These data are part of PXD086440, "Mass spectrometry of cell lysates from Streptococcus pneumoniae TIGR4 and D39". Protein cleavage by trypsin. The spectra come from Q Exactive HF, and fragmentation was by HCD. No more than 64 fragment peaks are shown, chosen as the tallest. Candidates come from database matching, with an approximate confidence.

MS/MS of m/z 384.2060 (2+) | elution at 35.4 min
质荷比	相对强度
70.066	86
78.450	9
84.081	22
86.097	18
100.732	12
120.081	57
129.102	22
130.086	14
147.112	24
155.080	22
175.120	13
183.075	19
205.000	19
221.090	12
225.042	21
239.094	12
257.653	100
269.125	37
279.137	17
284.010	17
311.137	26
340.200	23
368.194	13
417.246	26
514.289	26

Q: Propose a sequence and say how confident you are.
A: [Gln->pyro-Glu]-QAAPGNVK (95%)

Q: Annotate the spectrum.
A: 70.066 Imm-P | 84.081 Imm-K-NH3 | 129.102 y1-H2O | 130.086 y1-NH3 | 147.112 y1 | 155.080 a2 | 183.075 b2 | 257.653 y5 2+ | 269.125 internal-PGN | 368.194 internal-PGNV | 417.246 y4 | 514.289 y5